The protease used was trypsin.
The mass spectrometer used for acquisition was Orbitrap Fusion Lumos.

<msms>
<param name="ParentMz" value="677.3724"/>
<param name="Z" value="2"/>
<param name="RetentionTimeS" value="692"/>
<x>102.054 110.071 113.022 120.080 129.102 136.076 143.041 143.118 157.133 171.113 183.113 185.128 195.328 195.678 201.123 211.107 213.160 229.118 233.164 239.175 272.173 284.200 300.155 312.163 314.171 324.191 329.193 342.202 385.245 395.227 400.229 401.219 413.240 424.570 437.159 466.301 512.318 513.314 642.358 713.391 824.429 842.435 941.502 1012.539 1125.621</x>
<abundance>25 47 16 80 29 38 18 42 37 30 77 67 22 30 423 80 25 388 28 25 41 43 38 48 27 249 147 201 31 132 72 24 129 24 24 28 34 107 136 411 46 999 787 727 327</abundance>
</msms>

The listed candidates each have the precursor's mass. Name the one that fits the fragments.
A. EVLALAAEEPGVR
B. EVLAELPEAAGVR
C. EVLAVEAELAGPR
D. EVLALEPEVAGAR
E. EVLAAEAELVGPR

EVLAVEAELAGPR (C). Series b and y, matched ions: 6 for A, 6 for B, 13 for C, 6 for D and 8 for E.

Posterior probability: 0.99
Fragment ions:
102.054,a1
143.118,internal AV-CO
157.133,internal LA-CO
171.113,internal AV
185.128,internal LA
201.123,a2
211.107,b2-H2O
213.160,internal VL
229.118,b2
272.173,y2
300.155,internal AVE
312.163,y3-NH3
314.171,internal AEL
324.191,b3-H2O
329.193,y3
342.202,b3
385.245,a4
395.227,b4-H2O
400.229,y4
413.240,b4
513.314,y5
642.358,y6
713.391,y7
824.429,y8-H2O
842.435,y8
941.502,y9
1012.539,y10
1125.621,y11